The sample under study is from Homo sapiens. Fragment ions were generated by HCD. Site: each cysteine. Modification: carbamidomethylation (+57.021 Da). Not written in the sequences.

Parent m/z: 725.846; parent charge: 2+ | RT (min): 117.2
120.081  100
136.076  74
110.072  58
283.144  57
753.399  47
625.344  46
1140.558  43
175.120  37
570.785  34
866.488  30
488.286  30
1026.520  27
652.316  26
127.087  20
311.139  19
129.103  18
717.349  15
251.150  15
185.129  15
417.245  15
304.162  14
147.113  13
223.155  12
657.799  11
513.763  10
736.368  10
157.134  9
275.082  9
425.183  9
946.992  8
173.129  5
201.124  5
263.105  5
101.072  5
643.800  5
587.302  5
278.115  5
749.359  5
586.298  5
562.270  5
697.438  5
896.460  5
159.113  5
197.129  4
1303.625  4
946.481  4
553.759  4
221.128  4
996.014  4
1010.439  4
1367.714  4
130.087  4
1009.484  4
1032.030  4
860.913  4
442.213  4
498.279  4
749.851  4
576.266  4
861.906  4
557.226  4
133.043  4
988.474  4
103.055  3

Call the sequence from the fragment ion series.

Precursor neutral mass is 1449.677 Da (m/z 725.846, charge state 2+).

We read the y series from the C-terminus, starting from water plus a proton (19.018):
y1 175.120: +156.102 = R
y2 304.162: +129.042 = E
y3 417.245: +113.083 = L/I
y4 488.286: +71.041 = A
y5 625.344: +137.058 = H
y6 753.399: +128.055 = Q
y7 866.488: +113.089 = L/I
y8 1026.520: +160.032 = C(+57.02)
y9 1140.558: +114.038 = N
y10 1303.625: +163.067 = Y
Last y ion to whole peptide (MH+): 147.06 = F

The b ladder begins at 1.007 (a proton) and is read from the N-terminus:
b2 311.139: +310.132 = maybe F + Y; order not shown
b3 425.183: +114.044 = N

With a calculated mass of 1449.682 Da, FYNCLQHALER is the matched peptide. These steps cannot tell L from I.

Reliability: 99%
Peak assignments:
Imm-Q: 101.072
Imm-H: 110.072
Imm-F: 120.081
Imm-C(cam): 133.043
Imm-Y: 136.076
int(AL-CO): 157.134
y1: 175.120
int(AL): 185.129
int(NC): 275.082
int(YN): 278.115
a2: 283.144
y2: 304.162
b2: 311.139
y3: 417.245
b3: 425.183
y4: 488.286
y8++: 513.763
y9-NH3++: 562.270
y9++: 570.785
y5: 625.344
y10-NH3++: 643.800
y10++: 652.316
y6: 753.399
y7: 866.488
y8-NH3: 1009.484
y8: 1026.520
y9: 1140.558
y10: 1303.625